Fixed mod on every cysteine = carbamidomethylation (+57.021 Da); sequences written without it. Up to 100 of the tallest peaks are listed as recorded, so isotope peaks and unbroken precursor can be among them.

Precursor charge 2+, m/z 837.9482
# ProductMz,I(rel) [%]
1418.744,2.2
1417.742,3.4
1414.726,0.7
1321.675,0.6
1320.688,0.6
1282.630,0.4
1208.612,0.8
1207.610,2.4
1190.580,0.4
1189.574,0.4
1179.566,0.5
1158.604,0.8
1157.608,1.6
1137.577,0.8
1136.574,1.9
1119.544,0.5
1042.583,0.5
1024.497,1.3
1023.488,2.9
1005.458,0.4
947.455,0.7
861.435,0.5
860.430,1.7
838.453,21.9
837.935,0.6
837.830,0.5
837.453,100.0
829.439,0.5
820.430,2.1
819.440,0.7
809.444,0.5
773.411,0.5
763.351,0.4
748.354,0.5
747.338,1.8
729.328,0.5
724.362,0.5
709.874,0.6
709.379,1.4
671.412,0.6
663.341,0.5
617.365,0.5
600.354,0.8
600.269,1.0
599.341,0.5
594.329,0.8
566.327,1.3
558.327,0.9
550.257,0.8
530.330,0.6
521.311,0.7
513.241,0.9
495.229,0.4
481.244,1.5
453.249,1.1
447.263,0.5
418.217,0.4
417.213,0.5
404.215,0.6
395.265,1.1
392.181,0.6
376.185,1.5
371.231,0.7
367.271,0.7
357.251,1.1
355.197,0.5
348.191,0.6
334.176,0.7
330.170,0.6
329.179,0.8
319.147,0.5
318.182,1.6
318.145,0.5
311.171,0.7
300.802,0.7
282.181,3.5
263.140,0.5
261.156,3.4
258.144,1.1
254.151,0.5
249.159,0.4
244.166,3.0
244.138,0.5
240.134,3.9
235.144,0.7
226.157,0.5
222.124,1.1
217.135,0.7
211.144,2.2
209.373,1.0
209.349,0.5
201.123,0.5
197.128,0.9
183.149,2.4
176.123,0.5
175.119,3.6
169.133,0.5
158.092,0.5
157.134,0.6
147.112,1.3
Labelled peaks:
240.134: b2-H2O
282.181: internal PLA
261.156: y2
1417.742: y12
1023.488: y8
1207.610: y10
1418.744: y12 isotope
1136.574: y9
747.338: y6
860.430: y7
376.185: y3
709.379: y12++
1024.497: y8 isotope
147.112: y1
395.265: internal PLAL
258.144: b2
600.269: y5
513.241: y4
558.327: internal PLALY
1208.612: y10 isotope
1137.577: y9 isotope
521.311: b5-H2O
1414.726: b12
348.191: internal ALY
671.412: internal PLALYI
1320.688: y11
729.328: y6-H2O
1119.544: y9-NH3
829.439: prec-NH3++
355.197: b3
861.435: y7 isotope
773.411: y13++
1005.458: y8-H2O
495.229: y4-H2O
Putative IDs:
1) EKPLALYIFSHN[Deamidated]NK - 98%
Mods: deamidation on N12; Calculated mass: 1673.8777 Da; Precursor error: +2.5 ppm; Matched intensity: 21%; Source protein: Aldehyde dehydrogenase family 3 member A2 (Aldh3a2, P30839); Organism: Rattus norvegicus; Observed mass: 1673.882 Da; Stretches of unproven order: none

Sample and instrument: The sample originates from Rattus norvegicus. Recorded for this sample: strain: Sprague-Dawley; material: liver; treatment: disulfiram; dose: 100 mg/kg body weight; medium: standard diet; time: 12 weeks. The digest was prepared with trypsin. The peptide ions were fragmented by HCD; the mass spectrometer was Q Exactive.